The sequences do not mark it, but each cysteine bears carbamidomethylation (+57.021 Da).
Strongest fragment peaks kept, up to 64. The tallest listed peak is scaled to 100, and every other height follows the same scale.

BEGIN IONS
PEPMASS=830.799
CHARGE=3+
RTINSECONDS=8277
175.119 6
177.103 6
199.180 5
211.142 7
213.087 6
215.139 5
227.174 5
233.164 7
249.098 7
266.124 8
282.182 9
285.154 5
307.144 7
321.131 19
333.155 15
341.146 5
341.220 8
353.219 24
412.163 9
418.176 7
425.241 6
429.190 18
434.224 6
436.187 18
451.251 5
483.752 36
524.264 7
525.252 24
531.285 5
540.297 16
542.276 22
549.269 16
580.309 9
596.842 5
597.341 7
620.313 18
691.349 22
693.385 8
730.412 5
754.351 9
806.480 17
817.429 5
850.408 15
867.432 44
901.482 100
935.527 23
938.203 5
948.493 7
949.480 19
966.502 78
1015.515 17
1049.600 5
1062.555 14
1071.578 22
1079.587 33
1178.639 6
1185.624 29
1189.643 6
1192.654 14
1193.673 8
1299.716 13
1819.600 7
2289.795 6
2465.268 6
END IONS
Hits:
1. QHYIPDIVILINGLPLAAIECK, probability 99%
Mods: only the fixed ones; Formula: C115H188N28O31S; Intensity explained: 78%; Backbone bonds with an ion: 16 of 21; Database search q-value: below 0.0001; From protein: Type I restriction enzyme endonuclease subunit (hsdR, Q6MH63); Protein positions: 146-167; Protein's organism: Bdellovibrio bacteriovorus; Order not fixed by the main ion series: Q1-H2, P5-D6, G13-L14, P15-L16, C21-K22
Identified fragments:
ion	m/z
internal IL-28	199.180
internal IP	211.142
internal PD	213.087
internal IL	227.174
b2-17	249.098
b2	266.124
internal PLA	282.182
internal ING	285.154
y2	307.144
internal LIN	341.220
internal PLAA	353.219
b3-17	412.163
y3-18	418.176
internal PDIV	425.241
b3	429.190
b7(2+)	434.224
y3	436.187
y8(2+)	451.251
b8(2+)	483.752
b4-18	524.264
b4-17	525.252
b9-18(2+)	531.285
b9(2+)	540.297
b4	542.276
y4	549.269
b10(2+)	596.842
b10(2+) iso1	597.341
y5	620.313
y6	691.349
b13-17(2+)	730.412
b6	754.351
b7-17	850.408
b7	867.432
y8	901.482
b8-18	948.493
b8-17	949.480
b8	966.502
b9-17	1062.555
y10	1071.578
b9	1079.587
y11	1185.624
b10	1192.654

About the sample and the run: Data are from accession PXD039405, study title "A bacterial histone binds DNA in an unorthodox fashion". Sample details: organism: Bdellovibrio bacteriovorus; material: cells; extract: whole cell extract; method: Q Exactive, HCD, 120 min gradient. Enzymatic digestion was performed using trypsin. Fragmentation was done with HCD.